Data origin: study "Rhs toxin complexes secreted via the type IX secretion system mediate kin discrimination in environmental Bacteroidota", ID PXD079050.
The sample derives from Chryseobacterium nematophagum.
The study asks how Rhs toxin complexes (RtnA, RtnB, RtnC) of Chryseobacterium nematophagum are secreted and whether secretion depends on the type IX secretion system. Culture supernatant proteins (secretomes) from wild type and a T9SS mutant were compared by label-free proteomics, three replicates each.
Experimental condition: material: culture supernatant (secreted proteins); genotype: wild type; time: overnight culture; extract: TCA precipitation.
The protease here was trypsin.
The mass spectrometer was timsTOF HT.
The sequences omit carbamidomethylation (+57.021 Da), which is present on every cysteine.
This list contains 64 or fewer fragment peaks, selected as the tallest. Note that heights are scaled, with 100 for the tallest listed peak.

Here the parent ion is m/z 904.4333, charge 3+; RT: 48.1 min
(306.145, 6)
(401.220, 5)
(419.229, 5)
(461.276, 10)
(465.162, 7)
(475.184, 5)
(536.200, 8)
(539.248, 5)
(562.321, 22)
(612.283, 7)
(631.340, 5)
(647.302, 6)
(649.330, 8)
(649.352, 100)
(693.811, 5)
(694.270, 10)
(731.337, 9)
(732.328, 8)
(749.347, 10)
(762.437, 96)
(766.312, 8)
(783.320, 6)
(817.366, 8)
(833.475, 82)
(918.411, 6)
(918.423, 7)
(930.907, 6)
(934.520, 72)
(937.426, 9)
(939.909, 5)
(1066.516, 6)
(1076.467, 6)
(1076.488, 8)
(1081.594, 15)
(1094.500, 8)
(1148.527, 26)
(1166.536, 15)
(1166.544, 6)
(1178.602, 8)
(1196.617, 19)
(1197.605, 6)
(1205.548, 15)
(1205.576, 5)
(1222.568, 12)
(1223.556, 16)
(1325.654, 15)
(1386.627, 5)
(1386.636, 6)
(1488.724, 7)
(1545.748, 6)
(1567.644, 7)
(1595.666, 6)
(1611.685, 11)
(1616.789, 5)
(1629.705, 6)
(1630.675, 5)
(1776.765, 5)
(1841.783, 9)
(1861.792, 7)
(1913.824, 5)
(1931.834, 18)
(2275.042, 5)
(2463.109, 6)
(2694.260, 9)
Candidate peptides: {"FGTIN[Deamidated]NTSTGTAGYEDFTAISTNVTK": "60%", "FGTINN[Deamidated]TSTGTAGYEDFTAISTNVTK": "35%"}
The site of the modification is ambiguous.
Source protein: T9SS C-terminal target domain-containing protein (D1632_11050, A0A3M7LD22); Position in protein: 768-793; Protein's organism: Chryseobacterium nematophagum; Observed mass: 2710.278 Da
Matched peaks under the best match: 461.276 y4 | 562.321 y5 | 649.352 y6 | 762.437 y7 | 833.475 y8 | 934.520 y9 | 1081.594 y10 | 1196.617 y11 | 1325.654 y12 | 1488.724 y13 | 1545.748 y14 | 1616.789 y15 | 306.145 b3 | 419.229 b4 | 749.347 b7 | 937.426 b9 | 1166.536 b12 | 1223.556 b13 | 1386.627 b14 | 1630.675 b16 | 631.340 y6-H2O | 1178.602 y11-H2O | 2275.042 y22-H2O | 401.220 b4-H2O | 731.337 b7-H2O | 732.328 b7-NH3 | 1148.527 b12-H2O | 1205.548 b13-H2O | 1861.792 b18-NH3 | 1931.834 b19-H2O | 465.162 internal-GYED